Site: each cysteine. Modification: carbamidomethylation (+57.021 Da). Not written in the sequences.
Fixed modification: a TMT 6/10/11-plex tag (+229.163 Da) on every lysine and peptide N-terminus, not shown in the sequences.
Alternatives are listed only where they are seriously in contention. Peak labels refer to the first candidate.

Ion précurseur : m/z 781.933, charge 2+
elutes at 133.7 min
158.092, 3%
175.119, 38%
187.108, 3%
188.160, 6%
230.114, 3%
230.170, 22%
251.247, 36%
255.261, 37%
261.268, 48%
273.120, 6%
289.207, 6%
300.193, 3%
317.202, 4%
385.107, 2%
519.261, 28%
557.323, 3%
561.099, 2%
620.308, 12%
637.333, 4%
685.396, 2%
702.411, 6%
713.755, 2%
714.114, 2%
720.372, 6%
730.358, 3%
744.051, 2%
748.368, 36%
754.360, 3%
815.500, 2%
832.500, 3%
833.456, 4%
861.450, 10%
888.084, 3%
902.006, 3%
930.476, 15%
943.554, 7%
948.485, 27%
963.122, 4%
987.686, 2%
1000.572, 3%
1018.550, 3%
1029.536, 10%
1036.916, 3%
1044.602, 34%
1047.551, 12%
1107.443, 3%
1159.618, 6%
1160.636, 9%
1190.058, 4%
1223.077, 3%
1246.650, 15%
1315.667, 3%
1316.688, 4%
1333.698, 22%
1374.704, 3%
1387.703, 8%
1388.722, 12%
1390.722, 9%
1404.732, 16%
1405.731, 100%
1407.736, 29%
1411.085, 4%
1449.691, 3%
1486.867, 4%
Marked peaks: 175.119 = y1+, 702.411 = y6+, 815.500 = y7+, 943.554 = y8+, 1044.602 = y9+, 317.202 = b1+, 519.261 = b3+, 620.308 = b4+, 748.368 = b5+, 861.450 = b6+, 948.485 = b7+, 1047.551 = b8+, 1160.636 = b9+, 158.092 = y1-NH3+, 273.120 = y2-NH3+, 730.358 = b5-H2O+, 930.476 = b7-H2O+, 1029.536 = b8-H2O+, 289.207 = a1+, 720.372 = a5+, 833.456 = a6+, 187.108 = int SV, 230.114 = int TQ, 300.193 = int LSV, 230.170 = tag ion
Peptide: SSDTQLSVLLDR (99%)
Modifications: only the fixed ones | Formula: C63[13C]4H116N17[15N]O24 | Theoretical neutral mass: 1561.8514 Da | Bond coverage: 9 of 11 | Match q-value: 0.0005 | Source protein: Rootletin (MGAL_10B030738, A0A8B6DTX0) | Measured neutral mass: 1561.851 Da | Residues the ladder does not order: S2-D3, L10-D11

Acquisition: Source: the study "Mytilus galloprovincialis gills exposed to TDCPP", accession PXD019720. Biological source: Mytilus galloprovincialis. The sample: run type: fraction series; material: gills; mixed conditions: control, solvent control (acetone) and TDCPP 10 µg/L at 7 and 28 days; extract: high pH reversed-phase peptide fraction; fraction: fraction 3. The proteins were cleaved with trypsin. Mass spectrometer used: LTQ Orbitrap Elite.